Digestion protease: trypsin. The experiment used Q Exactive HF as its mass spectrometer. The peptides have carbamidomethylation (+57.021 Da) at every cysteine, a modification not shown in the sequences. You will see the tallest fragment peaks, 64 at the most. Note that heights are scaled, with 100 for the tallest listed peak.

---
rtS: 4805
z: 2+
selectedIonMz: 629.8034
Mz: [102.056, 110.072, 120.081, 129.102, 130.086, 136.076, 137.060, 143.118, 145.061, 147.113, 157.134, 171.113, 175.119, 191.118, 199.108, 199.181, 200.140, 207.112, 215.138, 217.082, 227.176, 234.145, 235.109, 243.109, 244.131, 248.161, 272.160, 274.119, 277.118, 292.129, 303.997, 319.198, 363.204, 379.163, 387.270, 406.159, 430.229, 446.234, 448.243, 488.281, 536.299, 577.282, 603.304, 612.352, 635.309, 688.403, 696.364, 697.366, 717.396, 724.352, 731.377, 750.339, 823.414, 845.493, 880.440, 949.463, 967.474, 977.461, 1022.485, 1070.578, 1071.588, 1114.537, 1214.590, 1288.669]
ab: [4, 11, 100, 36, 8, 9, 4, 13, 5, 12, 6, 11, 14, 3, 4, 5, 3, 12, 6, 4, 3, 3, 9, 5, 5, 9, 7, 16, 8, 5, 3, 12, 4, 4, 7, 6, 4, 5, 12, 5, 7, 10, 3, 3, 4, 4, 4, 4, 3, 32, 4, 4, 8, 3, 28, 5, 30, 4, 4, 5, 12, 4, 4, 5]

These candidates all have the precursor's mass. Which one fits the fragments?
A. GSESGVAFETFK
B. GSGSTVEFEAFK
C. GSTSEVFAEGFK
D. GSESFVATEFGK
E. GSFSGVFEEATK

Best fit: E
For the b and y ions, the match counts are 3 for A, 3 for B, 3 for C, 3 for D and 13 for E.

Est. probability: 99%
Peaks accounted for:
147.113 y1
248.161 y2
319.198 y3
448.243 y4
577.282 y5
724.352 y6
823.414 y7
880.440 y8
967.474 y9
1114.537 y10
145.061 b2
292.129 b3
379.163 b4
129.102 y1-H2O
130.086 y1-NH3
430.229 y4-H2O
949.463 y9-H2O
274.119 b3-H2O
207.112 int. SF-CO
235.109 int. SF
244.131 int. SGV
277.118 int. FE
406.159 int. FEE
102.056 immonium E
120.081 immonium F